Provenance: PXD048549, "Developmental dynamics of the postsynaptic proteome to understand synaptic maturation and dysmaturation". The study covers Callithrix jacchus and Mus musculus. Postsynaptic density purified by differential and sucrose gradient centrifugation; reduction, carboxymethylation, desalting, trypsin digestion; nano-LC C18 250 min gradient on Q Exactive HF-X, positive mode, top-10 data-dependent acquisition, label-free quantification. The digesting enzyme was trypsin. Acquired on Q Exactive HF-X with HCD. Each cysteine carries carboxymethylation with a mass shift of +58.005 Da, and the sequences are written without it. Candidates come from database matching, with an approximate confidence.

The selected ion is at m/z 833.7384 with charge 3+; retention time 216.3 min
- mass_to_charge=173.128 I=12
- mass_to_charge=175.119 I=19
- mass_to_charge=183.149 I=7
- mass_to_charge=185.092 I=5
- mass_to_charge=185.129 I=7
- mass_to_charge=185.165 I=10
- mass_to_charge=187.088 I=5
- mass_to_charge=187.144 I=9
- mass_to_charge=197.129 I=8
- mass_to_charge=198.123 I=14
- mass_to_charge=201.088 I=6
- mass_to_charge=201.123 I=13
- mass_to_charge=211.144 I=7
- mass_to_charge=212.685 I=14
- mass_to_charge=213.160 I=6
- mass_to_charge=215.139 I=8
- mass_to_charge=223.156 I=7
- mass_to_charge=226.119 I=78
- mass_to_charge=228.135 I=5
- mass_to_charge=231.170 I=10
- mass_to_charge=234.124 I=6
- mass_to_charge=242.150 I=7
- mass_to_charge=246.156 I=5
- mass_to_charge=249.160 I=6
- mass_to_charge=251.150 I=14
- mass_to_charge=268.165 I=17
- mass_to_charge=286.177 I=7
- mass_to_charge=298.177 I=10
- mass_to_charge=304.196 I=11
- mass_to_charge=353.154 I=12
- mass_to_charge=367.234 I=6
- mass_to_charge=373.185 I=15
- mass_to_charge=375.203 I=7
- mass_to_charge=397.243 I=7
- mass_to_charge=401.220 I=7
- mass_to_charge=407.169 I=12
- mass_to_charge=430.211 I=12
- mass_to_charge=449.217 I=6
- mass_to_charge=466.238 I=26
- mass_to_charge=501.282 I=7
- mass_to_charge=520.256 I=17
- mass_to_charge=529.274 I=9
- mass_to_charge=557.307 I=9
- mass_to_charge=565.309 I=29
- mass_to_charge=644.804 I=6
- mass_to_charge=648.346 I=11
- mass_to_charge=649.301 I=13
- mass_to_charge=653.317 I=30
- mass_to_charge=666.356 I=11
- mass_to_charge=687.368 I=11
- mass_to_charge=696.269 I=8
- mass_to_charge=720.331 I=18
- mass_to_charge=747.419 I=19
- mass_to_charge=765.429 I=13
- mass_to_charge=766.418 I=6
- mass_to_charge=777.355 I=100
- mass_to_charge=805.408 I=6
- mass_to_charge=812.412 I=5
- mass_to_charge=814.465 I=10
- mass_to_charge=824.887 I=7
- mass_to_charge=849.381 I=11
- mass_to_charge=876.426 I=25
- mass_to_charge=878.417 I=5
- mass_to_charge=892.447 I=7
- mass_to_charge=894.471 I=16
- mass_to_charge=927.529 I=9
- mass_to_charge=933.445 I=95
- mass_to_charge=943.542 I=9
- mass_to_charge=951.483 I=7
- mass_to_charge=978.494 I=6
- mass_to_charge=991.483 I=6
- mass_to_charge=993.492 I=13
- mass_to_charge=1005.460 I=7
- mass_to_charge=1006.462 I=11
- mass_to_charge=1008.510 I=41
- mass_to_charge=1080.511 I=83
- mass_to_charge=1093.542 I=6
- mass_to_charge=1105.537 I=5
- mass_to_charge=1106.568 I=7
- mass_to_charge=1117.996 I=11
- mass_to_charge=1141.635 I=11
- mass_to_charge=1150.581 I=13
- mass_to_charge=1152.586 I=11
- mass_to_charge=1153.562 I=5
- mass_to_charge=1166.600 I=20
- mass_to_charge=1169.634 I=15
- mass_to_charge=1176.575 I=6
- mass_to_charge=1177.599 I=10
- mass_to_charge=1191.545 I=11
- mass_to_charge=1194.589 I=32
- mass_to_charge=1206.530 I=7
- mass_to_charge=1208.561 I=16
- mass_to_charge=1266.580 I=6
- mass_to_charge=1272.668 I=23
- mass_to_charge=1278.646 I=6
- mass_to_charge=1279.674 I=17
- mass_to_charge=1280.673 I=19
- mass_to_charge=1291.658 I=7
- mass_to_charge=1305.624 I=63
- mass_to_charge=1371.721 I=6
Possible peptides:
  TNHLVTVEGGWPQFGVGAEICAR (very strong)
Modifications: only the fixed ones
Chemical formula: C110H167N31O34S
Theoretical neutral mass: 2498.2012 Da
Bond coverage: 20 of 22
Order not shown by the fragments: T1-H3
Matched peaks: int. VT-CO 173.128 | y1 175.119 | int. LV-CO 185.165 | int. PQ-CO 198.123 | int. AE 201.088 | int. VT 201.123 | int. LV 213.160 | int. HL-CO 223.156 | int. PQ 226.119 | int. VGA 228.135 | y2 246.156 | int. HL 251.150 | b3 353.154 | int. PQF 373.185 | y3 407.169 | int. PQFG 430.211 | b4-NH3 449.217 | b4 466.238 | y4 520.256 | int. PQFGV 529.274 | b5 565.309 | y12-NH3^2+ 644.804 | b6-H2O 648.346 | y5 649.301 | y12^2+ 653.317 | b6 666.356 | y6 720.331 | b7-H2O 747.419 | b7 765.429 | y7 777.355 | b15^2+ 812.412 | y8 876.426 | b8 894.471 | y9 933.445 | b9 951.483 | b10-NH3 991.483 | b10 1008.510 | y10 1080.511 | a11 1166.600 | b11-H2O 1176.575 | y11-NH3 1191.545 | b11 1194.589 | y11 1208.561 | b12 1291.658 | y12 1305.624